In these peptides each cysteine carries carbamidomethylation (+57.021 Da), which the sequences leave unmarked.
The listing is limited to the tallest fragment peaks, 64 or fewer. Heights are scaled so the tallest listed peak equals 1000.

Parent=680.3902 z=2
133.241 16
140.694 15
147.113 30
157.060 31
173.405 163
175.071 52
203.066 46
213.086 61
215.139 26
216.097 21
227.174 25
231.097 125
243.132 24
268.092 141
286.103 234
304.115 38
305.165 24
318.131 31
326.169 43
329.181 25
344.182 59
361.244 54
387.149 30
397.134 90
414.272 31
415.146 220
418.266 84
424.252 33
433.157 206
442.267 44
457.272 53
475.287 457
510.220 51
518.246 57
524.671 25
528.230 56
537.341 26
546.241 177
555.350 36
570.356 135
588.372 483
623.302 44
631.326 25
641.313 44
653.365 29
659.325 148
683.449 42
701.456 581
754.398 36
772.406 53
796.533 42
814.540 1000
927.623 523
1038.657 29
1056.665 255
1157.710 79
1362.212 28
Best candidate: DSTEILILGGTLK
Posterior probability: 0.99
Molecular formula: C60H106N14O21; Theoretical neutral mass: 1358.7657 Da; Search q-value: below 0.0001; Protein match: Uncharacterized protein (FEAC_13990, A0A0D8FX99); Residues: 94-106; Observed mass: 1358.766 Da; Residues whose order the peaks leave open: D1-S2, T11-L12
Peak identities:
147.113 y1
361.244 y3
418.266 y4
475.287 y5
588.372 y6
701.456 y7
814.540 y8
927.623 y9
1056.665 y10
1157.710 y11
203.066 b2
304.115 b3
433.157 b4
546.241 b5
659.325 b6
772.406 b7
457.272 y5-H2O
570.356 y6-H2O
683.449 y7-H2O
796.533 y8-H2O
1038.657 y10-H2O
286.103 b3-H2O
415.146 b4-H2O
528.230 b5-H2O
641.313 b6-H2O
754.398 b7-H2O
175.071 a2
518.246 a5
631.326 a6
213.086 internal-TE-H2O
215.139 internal-TL
216.097 internal-GGT
227.174 internal-IL
231.097 internal-TE
243.132 internal-EI
318.131 internal-STE
326.169 internal-TEI-H2O
329.181 internal-LGGT
344.182 internal-TEI

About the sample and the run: The sample originates from Ferrimicrobium acidiphilum DSM 19497. Experimental condition: strain: DSM 19497; material: cells. For digestion, trypsin was used. The spectra come from Orbitrap Fusion, and fragmentation was by HCD.